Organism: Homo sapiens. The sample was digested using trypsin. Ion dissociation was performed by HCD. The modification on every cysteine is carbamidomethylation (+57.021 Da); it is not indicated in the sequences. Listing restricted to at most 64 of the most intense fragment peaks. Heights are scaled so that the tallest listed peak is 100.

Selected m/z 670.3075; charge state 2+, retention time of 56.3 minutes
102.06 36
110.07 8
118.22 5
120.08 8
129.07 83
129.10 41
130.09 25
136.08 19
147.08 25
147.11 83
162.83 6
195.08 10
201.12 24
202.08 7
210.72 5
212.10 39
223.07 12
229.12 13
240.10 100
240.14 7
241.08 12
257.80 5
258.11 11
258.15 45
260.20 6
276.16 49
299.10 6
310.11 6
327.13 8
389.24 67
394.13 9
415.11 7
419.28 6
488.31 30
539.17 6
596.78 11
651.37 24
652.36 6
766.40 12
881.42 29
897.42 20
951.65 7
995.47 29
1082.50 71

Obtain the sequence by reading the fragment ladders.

The neutral mass is 1338.600 Da for the 2+ precursor at m/z 670.3075.

y series (read from the C-terminus; start 19.018, water plus a proton):
y1 147.11: +128.09 = K
y2 276.16: +129.05 = E
y3 389.24: +113.08 = L/I
y4 488.31: +99.07 = V
y5 651.37: +163.06 = Y
y6 766.40: +115.03 = D
y7 881.42: +115.02 = D
y8 995.47: +114.05 = N
y9 1082.50: +87.03 = S
From the final y ion to the full peptide (MH+): 257.11 = a gap (could be A + W, or E + Q, in either order)

Partial sequence: {257.11}SNDDYVLEK. L = Leu or Ile.

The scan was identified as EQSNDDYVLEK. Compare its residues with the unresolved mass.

257.11 Da is EQ, whose residues add up to 257.101.
Peptide mass: 1338.594 Da (calculated).

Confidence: 99%
Peak identities:
m/z 102.06: a1
m/z 129.10: y1-H2O
m/z 130.09: y1-NH3
m/z 136.08: Imm-Y
m/z 147.11: y1
m/z 202.08: int. SN
m/z 240.10: b2-H2O
m/z 241.08: b2-NH3
m/z 258.11: b2
m/z 258.15: y2-H2O
m/z 276.16: y2
m/z 327.13: b3-H2O
m/z 389.24: y3
m/z 394.13: int. DDY
m/z 488.31: y4
m/z 596.78: y10-H2O 2+
m/z 651.37: y5
m/z 766.40: y6
m/z 881.42: y7
m/z 995.47: y8
m/z 1082.50: y9